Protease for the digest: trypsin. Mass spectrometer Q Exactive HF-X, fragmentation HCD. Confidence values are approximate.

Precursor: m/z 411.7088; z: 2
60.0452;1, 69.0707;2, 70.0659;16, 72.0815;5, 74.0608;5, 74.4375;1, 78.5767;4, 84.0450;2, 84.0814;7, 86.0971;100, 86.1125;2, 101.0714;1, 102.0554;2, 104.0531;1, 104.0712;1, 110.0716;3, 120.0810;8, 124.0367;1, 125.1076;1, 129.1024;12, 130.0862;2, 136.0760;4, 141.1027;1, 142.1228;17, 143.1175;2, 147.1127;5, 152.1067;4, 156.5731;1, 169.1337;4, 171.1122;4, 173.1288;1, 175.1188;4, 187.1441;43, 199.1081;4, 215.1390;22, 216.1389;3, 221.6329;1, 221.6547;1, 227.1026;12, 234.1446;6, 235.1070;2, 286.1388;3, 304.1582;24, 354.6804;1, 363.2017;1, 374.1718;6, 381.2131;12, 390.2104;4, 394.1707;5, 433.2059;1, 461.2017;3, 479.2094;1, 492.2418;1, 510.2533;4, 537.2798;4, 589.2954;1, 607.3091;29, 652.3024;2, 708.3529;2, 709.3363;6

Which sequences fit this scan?
LGDFGSAR - 0.99

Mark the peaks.
60.05 -> imm S | 86.10 -> imm L/I | 120.08 -> imm F | 143.12 -> a2 | 171.11 -> b2 | 175.12 -> y1 | 286.14 -> b3 | 390.21 -> y4 | 433.21 -> b4 | 537.28 -> y5 | 652.30 -> y6 | 709.34 -> y7

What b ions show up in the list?
b2, b3 and b4.

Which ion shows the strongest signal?
m/z 86.0971 corresponds to imm L/I, i.e. the immonium ion of leucine or isoleucine.

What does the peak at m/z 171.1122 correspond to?
The peak at m/z 171.1122 belongs to b2, i.e. the first 2 residues (LG), charge 1+.

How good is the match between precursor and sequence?
Theoretical m/z 411.7089; mass error -0.1 ppm.